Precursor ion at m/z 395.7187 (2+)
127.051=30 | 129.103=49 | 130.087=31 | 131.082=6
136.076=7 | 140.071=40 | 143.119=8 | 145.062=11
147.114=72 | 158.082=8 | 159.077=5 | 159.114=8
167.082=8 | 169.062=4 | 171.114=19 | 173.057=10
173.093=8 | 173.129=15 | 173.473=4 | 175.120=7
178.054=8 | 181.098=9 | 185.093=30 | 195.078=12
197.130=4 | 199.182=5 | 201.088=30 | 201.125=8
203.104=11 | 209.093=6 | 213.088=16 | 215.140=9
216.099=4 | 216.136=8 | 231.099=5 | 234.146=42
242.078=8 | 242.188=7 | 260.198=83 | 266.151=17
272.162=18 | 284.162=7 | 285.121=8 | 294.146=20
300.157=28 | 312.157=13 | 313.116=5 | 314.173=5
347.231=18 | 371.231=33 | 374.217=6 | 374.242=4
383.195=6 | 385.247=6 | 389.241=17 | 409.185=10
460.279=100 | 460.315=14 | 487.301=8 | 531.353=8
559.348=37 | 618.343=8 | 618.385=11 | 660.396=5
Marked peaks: 147.114 (y1 +K) | 234.146 (y2 +S) | 347.231 (y3 +I) | 460.315 (y4 +L) | 531.353 (y5 +A) | 618.385 (y6 +S) | 173.057 (b2 +GD) | 129.103 (y1-H2O) | 130.087 (y1-NH3) | 216.136 (y2-H2O) | 242.078 (b3-H2O) | 313.116 (b4-H2O) | 145.062 (a2) | 272.162 (internal SAL) | 385.247 (internal SALI)
Sequence: GDSALISK, confident
Modifications: none
Chemical formula: C33H59N9O13
Monoisotopic mass: 789.4232 Da
Explained intensity: 29%
Cleavages seen: 6 of 7
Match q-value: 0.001
Neutral mass: 789.423 Da
Likely co-fragmented peptide: ETVAEIK (2+, m/z 395.22): 231.099 (b2) | 260.198 (y2) | 389.241 (y3) | 460.279 (y4) | 559.348 (y5) | 660.396 (y6)

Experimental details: The sample was obtained from Candidatus Kuenenia stuttgartensis. Sample details: run type: fraction series; strain: CSTR1; material: cell extract; extract: size exclusion fraction F4 (0.5 mL); fraction: F4. For digestion, trypsin was used. Mass spectrometer Orbitrap Fusion, fragmentation HCD.